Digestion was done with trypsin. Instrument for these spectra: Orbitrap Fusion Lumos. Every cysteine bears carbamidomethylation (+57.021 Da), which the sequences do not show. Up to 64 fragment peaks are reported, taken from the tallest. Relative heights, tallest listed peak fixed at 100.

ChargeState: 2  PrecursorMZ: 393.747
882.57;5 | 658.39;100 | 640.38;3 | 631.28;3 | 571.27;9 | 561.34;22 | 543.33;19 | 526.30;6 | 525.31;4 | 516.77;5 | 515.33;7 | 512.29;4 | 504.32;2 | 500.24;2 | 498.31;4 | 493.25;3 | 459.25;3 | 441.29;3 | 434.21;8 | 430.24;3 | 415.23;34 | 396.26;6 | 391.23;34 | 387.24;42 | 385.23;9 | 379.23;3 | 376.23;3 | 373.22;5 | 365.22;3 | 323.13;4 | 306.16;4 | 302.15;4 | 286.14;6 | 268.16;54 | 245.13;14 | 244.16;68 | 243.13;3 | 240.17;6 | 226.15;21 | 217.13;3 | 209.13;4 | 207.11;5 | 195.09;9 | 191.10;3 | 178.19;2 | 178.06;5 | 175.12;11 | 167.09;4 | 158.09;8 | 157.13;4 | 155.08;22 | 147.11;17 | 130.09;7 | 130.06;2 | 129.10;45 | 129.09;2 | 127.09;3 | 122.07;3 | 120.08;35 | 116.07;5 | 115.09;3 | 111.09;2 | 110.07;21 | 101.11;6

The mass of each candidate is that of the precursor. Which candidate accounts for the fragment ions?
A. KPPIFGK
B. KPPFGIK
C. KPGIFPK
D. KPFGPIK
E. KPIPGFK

Option C. A count of matched b and y ions gives 5 for A, 5 for B, 10 for C, 7 for D and 5 for E.

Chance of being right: 0.99
Interpreted peaks: 101.11 = a1, 120.08 = imm F, 127.09 = internal PG-CO, 129.10 = y1-H2O, 130.09 = y1-NH3, 147.11 = y1, 155.08 = internal PG, 209.13 = b2-NH3, 226.15 = b2, 244.16 = y2, 268.16 = internal PGI, 373.22 = y3-H2O, 379.23 = b4-NH3, 385.23 = p-NH3(2+), 391.23 = y3, 396.26 = b4, 415.23 = internal PGIF, 504.32 = y4, 512.29 = internal PGIFP, 515.33 = a5, 525.31 = b5-H2O, 526.30 = b5-NH3, 543.33 = b5, 561.34 = y5, 640.38 = b6, 658.39 = y6